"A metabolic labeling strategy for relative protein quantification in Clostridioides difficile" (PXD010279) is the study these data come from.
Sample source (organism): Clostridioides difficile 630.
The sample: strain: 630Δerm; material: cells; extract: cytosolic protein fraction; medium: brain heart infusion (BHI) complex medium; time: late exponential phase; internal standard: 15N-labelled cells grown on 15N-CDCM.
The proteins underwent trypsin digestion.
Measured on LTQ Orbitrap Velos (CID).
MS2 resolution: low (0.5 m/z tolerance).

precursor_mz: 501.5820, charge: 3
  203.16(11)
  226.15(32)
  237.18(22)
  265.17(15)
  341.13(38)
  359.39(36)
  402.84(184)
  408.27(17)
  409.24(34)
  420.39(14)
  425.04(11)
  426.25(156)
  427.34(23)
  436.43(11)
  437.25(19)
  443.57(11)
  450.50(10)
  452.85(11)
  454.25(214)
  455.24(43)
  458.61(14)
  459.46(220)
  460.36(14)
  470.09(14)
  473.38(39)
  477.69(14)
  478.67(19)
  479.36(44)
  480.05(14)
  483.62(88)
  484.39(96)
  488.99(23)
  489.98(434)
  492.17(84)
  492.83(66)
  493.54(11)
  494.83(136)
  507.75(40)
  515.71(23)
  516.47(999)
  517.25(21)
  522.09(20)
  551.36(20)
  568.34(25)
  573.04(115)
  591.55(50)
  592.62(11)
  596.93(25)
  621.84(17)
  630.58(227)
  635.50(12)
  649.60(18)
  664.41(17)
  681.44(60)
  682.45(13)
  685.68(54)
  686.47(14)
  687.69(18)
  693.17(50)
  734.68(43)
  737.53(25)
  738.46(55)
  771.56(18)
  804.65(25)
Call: ENDINLSDTEPKK (confidence 98%)
Theoretical neutral mass: 1501.7260 Da
Explained intensity: 49%
Cleavages seen: 5 of 12
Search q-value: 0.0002
Protein match: Glutamate synthase (aspB1, Q18C58)
Protein positions: 126-138
Measured neutral mass: 1501.724 Da
Marked peaks: 402.84 y7++, 459.46 y8++, 516.47 y9++, 573.04 y10++, 630.58 y11++, 484.39 y4-NH3, 226.15 b2-H2O, 454.25 b4-H2O